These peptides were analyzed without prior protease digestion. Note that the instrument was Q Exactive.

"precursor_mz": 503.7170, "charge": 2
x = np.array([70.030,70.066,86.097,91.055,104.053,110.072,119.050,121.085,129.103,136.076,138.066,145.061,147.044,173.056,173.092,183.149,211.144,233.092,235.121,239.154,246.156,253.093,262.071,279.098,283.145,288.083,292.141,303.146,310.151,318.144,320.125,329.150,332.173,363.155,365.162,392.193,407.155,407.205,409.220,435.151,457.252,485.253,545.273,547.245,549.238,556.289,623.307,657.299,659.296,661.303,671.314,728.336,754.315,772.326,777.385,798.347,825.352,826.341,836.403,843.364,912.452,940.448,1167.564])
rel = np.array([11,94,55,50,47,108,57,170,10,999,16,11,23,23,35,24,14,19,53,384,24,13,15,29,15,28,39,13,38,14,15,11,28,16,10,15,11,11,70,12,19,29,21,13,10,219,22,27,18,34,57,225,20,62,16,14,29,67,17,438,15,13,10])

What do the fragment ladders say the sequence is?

A precursor at m/z 503.7170 with charge 2+ means a neutral mass of 1005.419 Da.

y series, reading in from the C-terminus, initial value water plus a proton (19.018):
y2 246.156: +227.138 = a mass that would fit A + R, or L/I + N, or Q + V
y3 409.220: +163.064 = Y
y4 556.289: +147.069 = F
y5 671.314: +115.025 = D
y6 728.336: +57.022 = G
y7 843.364: +115.028 = D
The gap from the last y ion to the whole peptide (MH+) is 163.06, which corresponds to Y

These singly charged ions give only part of the sequence: YDGDFY[gap 227.138].

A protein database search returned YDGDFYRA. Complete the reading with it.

227.138 Da is RA, whose residues add up to 227.138.
Calculated mass 1005.419 Da; observed 1005.419 Da.

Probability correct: 0.99
Peak assignments: 136.076 [Imm-Y], 843.364 [y7], 728.336 [y6], 556.289 [y4], 409.220 [y3], 826.341 [y7-NH3], 671.314 [y5], 825.352 [y7-H2O], 279.098 [b2], 288.083 [int(DGD)], 246.156 [y2], 173.056 [int(DG)], 320.125 [int(GDF)], 392.193 [y3-NH3], 435.151 [int(DGDF)], 145.061 [int(DG-CO)]